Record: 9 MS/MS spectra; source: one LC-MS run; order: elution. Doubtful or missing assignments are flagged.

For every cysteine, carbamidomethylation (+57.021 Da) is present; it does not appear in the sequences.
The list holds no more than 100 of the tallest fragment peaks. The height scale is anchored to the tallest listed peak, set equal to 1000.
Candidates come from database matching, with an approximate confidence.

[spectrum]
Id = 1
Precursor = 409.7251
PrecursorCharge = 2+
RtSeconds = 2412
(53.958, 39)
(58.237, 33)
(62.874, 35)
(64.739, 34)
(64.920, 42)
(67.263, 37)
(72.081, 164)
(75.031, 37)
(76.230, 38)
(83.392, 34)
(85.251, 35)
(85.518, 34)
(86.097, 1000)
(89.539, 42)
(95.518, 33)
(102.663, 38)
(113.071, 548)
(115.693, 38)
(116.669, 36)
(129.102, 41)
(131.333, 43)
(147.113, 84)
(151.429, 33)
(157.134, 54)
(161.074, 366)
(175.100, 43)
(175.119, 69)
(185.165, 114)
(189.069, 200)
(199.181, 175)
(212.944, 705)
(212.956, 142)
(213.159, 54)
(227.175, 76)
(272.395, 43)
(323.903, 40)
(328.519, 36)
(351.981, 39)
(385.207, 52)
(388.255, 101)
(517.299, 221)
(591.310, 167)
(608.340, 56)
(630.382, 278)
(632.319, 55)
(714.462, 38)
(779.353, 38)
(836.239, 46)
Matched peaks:
ion	m/z
imm. V	72.08
imm. L/I	86.10
y1-H2O+	129.10
y1+	147.11
a2+	161.07
b2+	189.07
internal-IEAA	385.21
y4+	388.26
y5+	517.30
y6+	630.38
First choice: GMIEAAVK [0.98]
Order taken from the database: G1-M2, A5-V7

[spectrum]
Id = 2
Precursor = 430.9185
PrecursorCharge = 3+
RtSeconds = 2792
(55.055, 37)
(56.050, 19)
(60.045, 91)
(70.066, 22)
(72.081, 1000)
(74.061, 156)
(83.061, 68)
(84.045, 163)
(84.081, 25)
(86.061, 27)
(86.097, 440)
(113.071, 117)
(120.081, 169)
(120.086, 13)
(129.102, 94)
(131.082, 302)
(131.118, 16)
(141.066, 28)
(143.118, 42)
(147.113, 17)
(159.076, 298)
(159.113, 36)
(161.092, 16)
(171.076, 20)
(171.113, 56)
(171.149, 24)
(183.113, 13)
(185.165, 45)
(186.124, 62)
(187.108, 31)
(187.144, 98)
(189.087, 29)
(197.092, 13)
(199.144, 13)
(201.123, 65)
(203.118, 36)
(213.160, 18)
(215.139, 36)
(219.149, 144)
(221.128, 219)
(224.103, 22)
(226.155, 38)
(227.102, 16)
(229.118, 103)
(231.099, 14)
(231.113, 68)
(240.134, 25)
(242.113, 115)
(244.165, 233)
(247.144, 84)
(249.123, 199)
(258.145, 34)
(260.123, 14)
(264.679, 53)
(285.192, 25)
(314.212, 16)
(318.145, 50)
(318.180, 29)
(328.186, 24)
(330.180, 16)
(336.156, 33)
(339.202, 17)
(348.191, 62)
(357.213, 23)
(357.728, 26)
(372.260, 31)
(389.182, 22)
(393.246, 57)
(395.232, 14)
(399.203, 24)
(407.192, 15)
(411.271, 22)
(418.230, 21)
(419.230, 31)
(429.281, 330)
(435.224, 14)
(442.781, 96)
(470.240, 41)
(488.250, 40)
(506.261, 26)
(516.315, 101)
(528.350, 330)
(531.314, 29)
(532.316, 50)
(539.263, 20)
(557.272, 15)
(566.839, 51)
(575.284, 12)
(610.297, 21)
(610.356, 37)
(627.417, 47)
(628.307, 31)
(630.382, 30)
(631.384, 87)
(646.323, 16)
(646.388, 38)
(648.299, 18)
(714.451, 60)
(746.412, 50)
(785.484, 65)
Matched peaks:
ion	m/z
imm. S	60.05
imm. P	70.07
imm. V	72.08
y1++	74.06
imm. K-NH3	84.08
imm. F	120.08
y1-H2O+	129.10
a2+	131.08
b2-H2O+	141.07
internal-VA-CO	143.12
y1+	147.11
b2+	159.08
internal-SV-CO	159.11
internal-ST-CO	161.09
internal-ST-H2O	171.08
internal-VA	171.11
internal-VV-CO	171.15
internal-GK	186.12
internal-SV	187.11
internal-ST	189.09
internal-VV	199.14
internal-FV-CO	219.15
internal-TF-CO	221.13
y2-H2O+	226.16
internal-TF-H2O	231.11
internal-VAS-H2O	240.13
b3-H2O+	242.11
y2+	244.17
internal-FV	247.14
internal-TF	249.12
internal-VAS	258.15
b3+	260.12
y5++	264.68
internal-VGK	285.19
y6++	314.21
internal-STF-H2O	318.15
internal-FVA	318.18
internal-TFV-H2O	330.18
internal-STF	336.16
internal-TFV	348.19
internal-VASV	357.21
y7++	357.73
y3+	372.26
b4-H2O+	389.18
y8++	393.25
b4+	407.19
y4-H2O+	411.27
internal-TFVA	419.23
y4+	429.28
internal-STFV	435.22
y9++	442.78
b5-H2O+	488.25
b5+	506.26
y10++	516.32
y5+	528.35
y11++	566.84
y12++	610.36
y6+	627.42
b7-H2O+	646.32
y7+	714.45
y8+	785.48
First choice: ASTFVASVVGKPK [0.99]
Order taken from the database: none

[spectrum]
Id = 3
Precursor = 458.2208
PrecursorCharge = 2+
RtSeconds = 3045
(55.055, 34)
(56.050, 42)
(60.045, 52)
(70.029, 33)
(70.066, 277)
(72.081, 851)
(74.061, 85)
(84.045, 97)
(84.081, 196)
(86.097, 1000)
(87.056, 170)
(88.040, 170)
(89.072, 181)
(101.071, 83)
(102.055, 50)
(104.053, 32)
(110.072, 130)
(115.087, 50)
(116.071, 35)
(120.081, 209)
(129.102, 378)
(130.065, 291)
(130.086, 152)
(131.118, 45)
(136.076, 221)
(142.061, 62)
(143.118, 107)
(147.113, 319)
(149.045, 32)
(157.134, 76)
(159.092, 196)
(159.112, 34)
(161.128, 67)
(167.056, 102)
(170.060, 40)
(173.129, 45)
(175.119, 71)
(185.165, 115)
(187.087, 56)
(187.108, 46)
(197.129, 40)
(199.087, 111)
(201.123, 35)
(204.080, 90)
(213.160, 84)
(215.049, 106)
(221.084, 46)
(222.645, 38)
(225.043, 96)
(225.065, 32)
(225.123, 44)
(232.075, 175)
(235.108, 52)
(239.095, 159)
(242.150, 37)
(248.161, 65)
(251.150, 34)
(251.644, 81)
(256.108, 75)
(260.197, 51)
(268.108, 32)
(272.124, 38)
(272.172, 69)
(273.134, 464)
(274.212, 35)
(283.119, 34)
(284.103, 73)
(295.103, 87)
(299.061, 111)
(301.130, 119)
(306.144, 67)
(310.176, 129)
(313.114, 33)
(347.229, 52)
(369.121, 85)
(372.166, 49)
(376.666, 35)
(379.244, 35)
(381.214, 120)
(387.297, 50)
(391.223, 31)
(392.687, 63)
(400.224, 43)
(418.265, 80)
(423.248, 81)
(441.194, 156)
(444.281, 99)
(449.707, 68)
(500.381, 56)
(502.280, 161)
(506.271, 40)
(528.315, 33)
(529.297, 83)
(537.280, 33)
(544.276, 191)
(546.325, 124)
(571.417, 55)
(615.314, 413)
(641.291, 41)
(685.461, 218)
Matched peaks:
ion	m/z
imm. K-NH3	84.08
a1+	87.06
y1-H2O+	129.10
y1-NH3+	130.09
imm. Y	136.08
y1+	147.11
imm. W	159.09
a2+	273.13
b2-H2O+	283.12
b2-NH3+	284.10
b2+	301.13
internal-AYA	306.14
y2+	310.18
b3+	372.17
y3+	381.21
y6-NH3++	392.69
p-NH3++	449.71
y4+	544.28
y5+	615.31
First choice: NWAYAYK [0.98]
Order taken from the database: N1-W2
Likely also present: KHIFDSVQASLK (3+, m/z 458.26): y2+ 260.20, y3+ 347.23, b3+ 379.24, y4+ 418.27, y5+ 546.33

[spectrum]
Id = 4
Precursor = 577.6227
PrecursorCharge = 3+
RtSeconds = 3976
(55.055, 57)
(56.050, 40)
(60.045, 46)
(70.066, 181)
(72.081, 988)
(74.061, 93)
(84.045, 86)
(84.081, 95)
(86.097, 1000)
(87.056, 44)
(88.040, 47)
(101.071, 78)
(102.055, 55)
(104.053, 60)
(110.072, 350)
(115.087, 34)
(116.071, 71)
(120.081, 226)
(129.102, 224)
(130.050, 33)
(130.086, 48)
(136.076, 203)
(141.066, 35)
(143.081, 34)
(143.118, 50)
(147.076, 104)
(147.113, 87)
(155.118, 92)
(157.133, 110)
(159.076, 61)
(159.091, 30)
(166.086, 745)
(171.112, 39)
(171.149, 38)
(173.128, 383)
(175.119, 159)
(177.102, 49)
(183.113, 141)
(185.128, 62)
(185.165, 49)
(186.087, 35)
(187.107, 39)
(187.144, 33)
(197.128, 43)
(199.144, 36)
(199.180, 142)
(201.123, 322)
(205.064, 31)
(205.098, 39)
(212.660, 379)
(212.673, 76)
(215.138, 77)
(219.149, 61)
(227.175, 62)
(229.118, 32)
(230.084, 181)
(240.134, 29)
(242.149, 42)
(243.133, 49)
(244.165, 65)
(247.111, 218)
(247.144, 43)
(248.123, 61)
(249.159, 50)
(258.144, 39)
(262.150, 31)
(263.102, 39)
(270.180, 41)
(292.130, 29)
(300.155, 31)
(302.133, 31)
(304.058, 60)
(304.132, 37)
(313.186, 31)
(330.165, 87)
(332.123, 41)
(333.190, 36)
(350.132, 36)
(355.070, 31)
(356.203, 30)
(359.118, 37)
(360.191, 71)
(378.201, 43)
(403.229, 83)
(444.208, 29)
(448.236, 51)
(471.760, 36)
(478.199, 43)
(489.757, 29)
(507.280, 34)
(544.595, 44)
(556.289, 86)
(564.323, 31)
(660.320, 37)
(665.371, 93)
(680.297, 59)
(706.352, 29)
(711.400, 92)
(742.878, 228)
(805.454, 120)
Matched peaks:
ion	m/z
imm. S	60.05
imm. P	70.07
imm. V	72.08
imm. L/I	86.10
imm. D	88.04
imm. M	104.05
imm. H	110.07
imm. Y	136.08
y1+	175.12
b2-CH4SO+	183.11
b3-CH4SO+	240.13
b2+	247.11
internal-SVA	258.14
internal-DIA	300.16
b3+	304.13
internal-GADD	359.12
y7++	403.23
y8++	471.76
y9++	507.28
y15+++	544.60
p-CH4SO+++	556.29
y14++	742.88
y7+	805.45
First choice: VM[+15.9949]GADDIAHPSVAYLR [0.90]
Order taken from the database: A4-I7, P10-L15

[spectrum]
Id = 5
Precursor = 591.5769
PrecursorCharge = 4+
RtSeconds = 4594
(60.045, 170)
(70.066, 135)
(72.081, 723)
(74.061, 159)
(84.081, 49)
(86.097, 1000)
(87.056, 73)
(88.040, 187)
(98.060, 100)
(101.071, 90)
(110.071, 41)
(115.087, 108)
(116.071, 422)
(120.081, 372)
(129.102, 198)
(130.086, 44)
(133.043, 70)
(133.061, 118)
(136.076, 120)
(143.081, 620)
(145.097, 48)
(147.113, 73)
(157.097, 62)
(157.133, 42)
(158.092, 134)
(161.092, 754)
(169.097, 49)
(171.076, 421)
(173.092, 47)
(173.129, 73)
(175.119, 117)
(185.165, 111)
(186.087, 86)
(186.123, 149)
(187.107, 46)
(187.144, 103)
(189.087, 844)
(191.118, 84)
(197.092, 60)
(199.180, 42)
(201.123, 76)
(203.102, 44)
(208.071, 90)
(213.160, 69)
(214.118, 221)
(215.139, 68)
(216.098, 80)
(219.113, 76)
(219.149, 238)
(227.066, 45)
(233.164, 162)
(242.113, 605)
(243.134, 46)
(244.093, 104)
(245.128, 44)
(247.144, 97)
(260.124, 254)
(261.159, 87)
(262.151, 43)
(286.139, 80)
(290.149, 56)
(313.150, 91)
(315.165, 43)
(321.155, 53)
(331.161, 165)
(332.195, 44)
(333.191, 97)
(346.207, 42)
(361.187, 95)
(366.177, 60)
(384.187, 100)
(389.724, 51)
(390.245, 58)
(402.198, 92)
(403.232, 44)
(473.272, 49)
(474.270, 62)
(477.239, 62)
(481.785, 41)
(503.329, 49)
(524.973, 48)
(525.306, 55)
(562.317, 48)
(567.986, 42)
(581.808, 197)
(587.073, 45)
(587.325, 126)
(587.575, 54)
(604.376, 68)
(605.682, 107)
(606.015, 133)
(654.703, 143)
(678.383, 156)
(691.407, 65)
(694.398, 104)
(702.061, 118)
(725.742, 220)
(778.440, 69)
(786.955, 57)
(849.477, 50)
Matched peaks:
ion	m/z
a1+	60.05
imm. P	70.07
imm. T	74.06
imm. K-NH3	84.08
imm. L/I	86.10
imm. N	87.06
internal-AA-CO	115.09
imm. F	120.08
internal-AA	143.08
internal-TA-CO	145.10
y1-NH3+	158.09
a2+	161.09
b2-H2O+	171.08
internal-TA	173.09
internal-IS-CO	173.13
y1+	175.12
internal-GK	186.12
internal-IT-CO	187.14
b2+	189.09
internal-AF-CO	191.12
internal-IS	201.12
internal-AAA	214.12
internal-IT	215.14
internal-AF	219.11
internal-FL-CO	233.16
b3-H2O+	242.11
internal-LE	243.13
b3+	260.12
internal-FL	261.16
internal-AAF	290.15
b4-H2O+	313.15
internal-EGK	315.17
b4+	331.16
internal-AFL	332.20
y6++	346.21
internal-AAAF	361.19
b5-H2O+	384.19
y7++	389.72
y3+	390.25
b5+	402.20
internal-AAFL	403.23
y9-NH3++	473.27
y9++	481.79
y4+	503.33
y15+++	524.97
y15+++ isotope	525.31
y16+++	567.99
p-H2O++++	587.07
p-NH3++++	587.33
p-NH3++++ isotope	587.58
y5+	604.38
y17+++	605.68
y17+++ isotope	606.02
y18+++	654.70
y19+++	678.38
y6+	691.41
y13++	694.40
y20+++	702.06
y21+++	725.74
y7+	778.44
y15++	786.96
y8+	849.48
First choice: STAAAFLEGKPNITLASSTISKR [0.99]
Order taken from the database: S1-T2, G9-K10, P11-T14, S21-K22

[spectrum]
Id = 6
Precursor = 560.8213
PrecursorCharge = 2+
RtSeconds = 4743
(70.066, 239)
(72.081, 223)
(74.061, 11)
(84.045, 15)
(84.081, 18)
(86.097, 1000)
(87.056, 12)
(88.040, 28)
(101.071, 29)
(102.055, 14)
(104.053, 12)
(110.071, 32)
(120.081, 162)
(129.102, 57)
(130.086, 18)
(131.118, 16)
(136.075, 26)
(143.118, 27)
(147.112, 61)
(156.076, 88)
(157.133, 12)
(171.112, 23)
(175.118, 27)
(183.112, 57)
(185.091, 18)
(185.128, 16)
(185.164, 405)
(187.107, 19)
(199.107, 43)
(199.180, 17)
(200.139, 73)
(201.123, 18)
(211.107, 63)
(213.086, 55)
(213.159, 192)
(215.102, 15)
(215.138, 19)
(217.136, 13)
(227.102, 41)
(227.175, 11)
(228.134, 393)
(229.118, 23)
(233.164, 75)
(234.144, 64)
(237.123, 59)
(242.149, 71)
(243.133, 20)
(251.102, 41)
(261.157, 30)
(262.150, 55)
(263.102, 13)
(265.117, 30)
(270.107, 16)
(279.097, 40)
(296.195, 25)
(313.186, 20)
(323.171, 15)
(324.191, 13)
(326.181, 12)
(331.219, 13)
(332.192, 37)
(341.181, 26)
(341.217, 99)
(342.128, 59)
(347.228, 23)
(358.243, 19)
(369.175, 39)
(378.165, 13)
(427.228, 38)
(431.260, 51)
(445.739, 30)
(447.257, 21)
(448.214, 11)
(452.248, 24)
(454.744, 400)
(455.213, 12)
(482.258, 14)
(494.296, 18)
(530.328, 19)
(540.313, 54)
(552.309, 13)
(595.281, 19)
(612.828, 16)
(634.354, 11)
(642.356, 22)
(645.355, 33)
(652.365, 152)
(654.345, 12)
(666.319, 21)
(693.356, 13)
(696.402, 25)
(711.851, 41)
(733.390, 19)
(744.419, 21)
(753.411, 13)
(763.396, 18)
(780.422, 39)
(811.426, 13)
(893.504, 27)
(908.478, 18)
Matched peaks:
ion	m/z
imm. T	74.06
imm. Q-NH3	84.05
imm. K-NH3	84.08
imm. L/I	86.10
imm. N	87.06
imm. Q	101.07
imm. F	120.08
y1-H2O+	129.10
y1-NH3+	130.09
y1+	147.11
a2+	200.14
b2-NH3+	211.11
b2+	228.13
y2+	234.14
b3-NH3+	324.19
b3+	341.22
y3+	347.23
y8++	447.26
b4-NH3+	452.25
y4+	494.30
p-NH3++	552.31
y6-H2O+	634.35
y6+	652.37
y7-NH3+	763.40
y7+	780.42
y8+	893.50
First choice: LNLQGTFLSK [0.99]
Order taken from the database: L1-N2, G5-T6

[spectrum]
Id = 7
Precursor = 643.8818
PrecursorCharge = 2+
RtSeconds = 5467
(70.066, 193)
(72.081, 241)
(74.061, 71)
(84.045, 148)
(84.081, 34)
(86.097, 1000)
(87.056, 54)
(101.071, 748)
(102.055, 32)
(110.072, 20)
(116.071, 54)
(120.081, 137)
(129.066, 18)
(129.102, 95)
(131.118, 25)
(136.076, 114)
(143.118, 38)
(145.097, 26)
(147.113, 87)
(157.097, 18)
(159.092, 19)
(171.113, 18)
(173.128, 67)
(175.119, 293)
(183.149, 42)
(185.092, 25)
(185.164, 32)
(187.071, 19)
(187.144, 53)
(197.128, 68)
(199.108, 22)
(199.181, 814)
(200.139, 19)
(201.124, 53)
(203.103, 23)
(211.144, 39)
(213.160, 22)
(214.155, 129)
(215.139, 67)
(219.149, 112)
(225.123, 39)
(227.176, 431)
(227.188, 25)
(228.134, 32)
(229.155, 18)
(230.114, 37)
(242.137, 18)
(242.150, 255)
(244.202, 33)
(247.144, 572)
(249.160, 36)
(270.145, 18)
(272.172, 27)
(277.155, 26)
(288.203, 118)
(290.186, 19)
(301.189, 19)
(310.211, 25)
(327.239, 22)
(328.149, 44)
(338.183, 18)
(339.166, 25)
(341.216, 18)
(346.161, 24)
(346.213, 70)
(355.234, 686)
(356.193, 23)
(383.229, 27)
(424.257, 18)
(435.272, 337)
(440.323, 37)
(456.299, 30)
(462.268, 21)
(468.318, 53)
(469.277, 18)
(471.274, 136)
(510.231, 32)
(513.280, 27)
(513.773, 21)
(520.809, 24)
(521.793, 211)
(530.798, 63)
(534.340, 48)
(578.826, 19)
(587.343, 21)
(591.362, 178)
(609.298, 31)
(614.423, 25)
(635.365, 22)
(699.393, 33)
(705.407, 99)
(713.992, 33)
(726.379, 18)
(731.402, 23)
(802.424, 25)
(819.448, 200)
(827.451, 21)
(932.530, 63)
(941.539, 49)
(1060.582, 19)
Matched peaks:
ion	m/z
imm. V	72.08
imm. Q-NH3	84.05
imm. L/I	86.10
imm. N	87.06
imm. Q	101.07
imm. F	120.08
internal-GV-CO	129.10
internal-GV	157.10
y1+	175.12
a2+	199.18
internal-IN-CO	200.14
internal-LQ-CO	214.16
internal-VF-CO	219.15
b2+	227.18
internal-IN	228.13
internal-LQ	242.15
internal-VF	247.14
y2+	288.20
a3+	327.24
b3+	355.23
internal-QIN	356.19
y3+	435.27
a4+	440.32
b4+	468.32
internal-LQIN	469.28
y9++	530.80
y4+	534.34
y10-NH3++	578.83
y10++	587.34
y5+	591.36
p-NH3++	635.37
y6+	705.41
y7-NH3+	802.42
y7+	819.45
y8+	932.53
y9+	1060.58
First choice: LLQINNGVFIR [0.99]
Order taken from the database: none

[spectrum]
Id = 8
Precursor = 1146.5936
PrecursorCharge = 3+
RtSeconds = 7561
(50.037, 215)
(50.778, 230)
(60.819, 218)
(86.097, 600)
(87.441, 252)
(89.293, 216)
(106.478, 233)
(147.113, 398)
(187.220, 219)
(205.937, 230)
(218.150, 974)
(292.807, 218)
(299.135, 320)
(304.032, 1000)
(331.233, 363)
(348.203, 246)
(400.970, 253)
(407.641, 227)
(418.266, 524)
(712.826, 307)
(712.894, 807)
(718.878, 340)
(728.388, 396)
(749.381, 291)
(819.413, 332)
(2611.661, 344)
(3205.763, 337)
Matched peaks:
ion	m/z
imm. L/I	86.10
y1+	147.11
y2+	218.15
internal-SPN	299.14
y3+	331.23
b3+	348.20
y4+	418.27
b15-H2O++	718.88
y8+	819.41
First choice: LPHPSPPPTTSLASALFSPNSALFSTASDQSLAK [0.60]

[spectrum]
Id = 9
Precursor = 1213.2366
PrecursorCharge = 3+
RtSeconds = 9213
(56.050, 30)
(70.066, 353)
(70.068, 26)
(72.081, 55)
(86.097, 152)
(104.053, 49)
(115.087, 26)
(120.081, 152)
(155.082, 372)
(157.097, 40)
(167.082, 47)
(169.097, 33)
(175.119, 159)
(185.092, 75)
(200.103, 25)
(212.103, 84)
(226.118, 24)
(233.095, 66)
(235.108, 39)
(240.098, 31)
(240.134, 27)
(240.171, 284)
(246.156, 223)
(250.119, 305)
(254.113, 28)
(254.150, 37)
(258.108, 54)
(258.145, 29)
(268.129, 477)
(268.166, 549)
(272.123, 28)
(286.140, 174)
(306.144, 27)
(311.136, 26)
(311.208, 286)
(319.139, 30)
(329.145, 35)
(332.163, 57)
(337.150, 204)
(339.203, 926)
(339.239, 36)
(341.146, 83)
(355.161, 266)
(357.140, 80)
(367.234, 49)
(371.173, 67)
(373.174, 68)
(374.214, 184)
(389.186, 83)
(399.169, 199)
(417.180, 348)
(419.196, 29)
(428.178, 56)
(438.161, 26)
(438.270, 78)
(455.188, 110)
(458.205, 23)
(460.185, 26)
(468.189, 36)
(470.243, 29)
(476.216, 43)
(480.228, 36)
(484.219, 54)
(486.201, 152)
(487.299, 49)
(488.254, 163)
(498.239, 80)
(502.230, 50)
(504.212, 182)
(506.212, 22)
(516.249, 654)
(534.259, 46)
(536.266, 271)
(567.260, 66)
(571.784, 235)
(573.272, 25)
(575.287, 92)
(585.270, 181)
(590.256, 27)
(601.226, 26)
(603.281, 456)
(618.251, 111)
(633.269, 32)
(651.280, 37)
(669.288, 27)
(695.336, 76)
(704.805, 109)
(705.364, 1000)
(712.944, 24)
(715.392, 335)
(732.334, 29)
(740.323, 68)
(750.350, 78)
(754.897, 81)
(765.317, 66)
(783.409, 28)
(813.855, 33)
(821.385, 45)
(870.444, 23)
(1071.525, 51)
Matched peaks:
ion	m/z
imm. P	70.07
imm. V	72.08
imm. L/I	86.10
imm. M	104.05
imm. F	120.08
y1+	175.12
b2+	212.10
y2+	246.16
internal-SPS-H2O	254.11
internal-VPG	254.15
internal-PST-H2O	268.13
internal-PGI	268.17
internal-SPS	272.12
internal-PST	286.14
internal-AFS	306.14
internal-EQA-H2O	311.14
internal-EQA	329.15
internal-FSP	332.16
internal-PGIA	339.20
b3+	341.15
internal-PSGD	357.14
internal-VPGI	367.23
internal-SPST	373.17
y3+	374.21
internal-PSTM	417.18
internal-STMV	419.20
b4-NH3+	438.16
b4+	455.19
internal-PMLQ	470.24
y4+	487.30
internal-PENY	504.21
internal-PSTMV	516.25
y10++	536.27
y11++	571.78
a5+	590.26
b5-NH3+	601.23
b5+	618.25
internal-PENYF	651.28
y14++	705.36
y6+	715.39
y15++	754.90
b6+	765.32
y10+	1071.53
First choice: NPENYFSDIEQAAFSPSTMVPGIAPSGDPMLQAR [0.90]
Order taken from the database: N1-P2, S7-M19, P21-I23, P25-D28, P29-M30

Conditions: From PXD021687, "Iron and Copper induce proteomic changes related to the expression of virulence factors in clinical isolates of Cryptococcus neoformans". Sample source (organism): Cryptococcus neoformans VNI. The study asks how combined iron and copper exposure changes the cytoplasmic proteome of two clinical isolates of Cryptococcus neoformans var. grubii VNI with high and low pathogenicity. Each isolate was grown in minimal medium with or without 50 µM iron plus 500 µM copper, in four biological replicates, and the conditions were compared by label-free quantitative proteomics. Cells were broken by bead beating in lysis buffer and the cytoplasmic extract was cleaned on a concentrator gel. Proteins were reduced, alkylated and digested in-gel with trypsin. Label-free nanoLC-MS/MS was run on an EASY-nLC1000 with a Q Exactive HF. Sample conditions: strain: clinical isolate 2807 (VNI); material: cytoplasmic protein extract of yeast cells; medium: minimal medium. Digestion of the proteins employed trypsin. Note that the instrument was Q Exactive HF.